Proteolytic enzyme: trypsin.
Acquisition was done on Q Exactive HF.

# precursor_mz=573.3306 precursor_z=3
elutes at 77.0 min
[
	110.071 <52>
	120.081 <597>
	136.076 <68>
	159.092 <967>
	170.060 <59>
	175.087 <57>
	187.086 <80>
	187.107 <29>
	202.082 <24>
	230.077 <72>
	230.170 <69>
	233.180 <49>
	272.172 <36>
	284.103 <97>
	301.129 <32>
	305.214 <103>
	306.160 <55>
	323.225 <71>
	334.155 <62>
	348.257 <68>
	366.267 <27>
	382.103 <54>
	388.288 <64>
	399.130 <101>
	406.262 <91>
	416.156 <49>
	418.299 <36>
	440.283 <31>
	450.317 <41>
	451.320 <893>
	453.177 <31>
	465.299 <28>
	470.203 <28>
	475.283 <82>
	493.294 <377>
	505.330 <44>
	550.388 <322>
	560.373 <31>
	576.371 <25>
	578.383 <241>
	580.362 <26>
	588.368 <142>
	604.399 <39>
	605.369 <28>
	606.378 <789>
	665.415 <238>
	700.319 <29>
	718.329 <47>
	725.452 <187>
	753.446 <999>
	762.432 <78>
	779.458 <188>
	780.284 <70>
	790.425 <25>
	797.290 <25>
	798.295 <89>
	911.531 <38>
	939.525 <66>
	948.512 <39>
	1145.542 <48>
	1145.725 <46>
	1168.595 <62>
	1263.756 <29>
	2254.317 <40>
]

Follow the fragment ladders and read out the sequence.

The precursor ion at m/z 573.3306 carries charge 3+, so its neutral mass is 1716.970 Da.

From the C-terminus, the y series, with water plus one proton (19.018) as its origin:
y1 451.320: +432.302 = K(+304.21)
y2 550.388: +99.068 = V
y3 665.415: +115.027 = D
y4 779.458: +114.043 = N
End of the y ladder to MH+: 938.52 = residues not identified by this step

b ladder, read from the N-terminal end, beginning with a proton (1.007):
b1 406.262: +405.255 = T with the terminal +304.21
b2 493.294: +87.032 = S
b3 606.378: +113.084 = L/I
b4 753.446: +147.068 = F
b5 939.525: +186.079 = W
b7 1168.595: +229.070 = a gap that fits D + N (order open)
Last b -> MH+ - H2O (whole peptide): 531.37 = a gap that fits K(+304.21) + V (order open)

The matching peptide is [+304.2071]-TSIFWNDVK[+304.2071]; 1716.970 Da is its calculated mass. These steps cannot tell L from I.

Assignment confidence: high
Interpreted peaks: 120.081 is imm. F, 159.092 is imm. W, 202.082 is int. ND-CO, 230.077 is int. ND, 301.129 is int. WN, 305.214 is cleaved tag, 306.160 is int. FW-CO, 334.155 is int. FW, 406.262 is b1, 416.156 is int. WND, 451.320 is y1, 465.299 is a2, 475.283 is b2-H2O, 493.294 is b2, 550.388 is y2, 578.383 is a3, 588.368 is b3-H2O, 606.378 is b3, 665.415 is y3, 725.452 is a4, 753.446 is b4, 762.432 is y4-NH3, 779.458 is y4, 911.531 is a5, 939.525 is b5, 948.512 is y5-NH3, 1168.595 is b7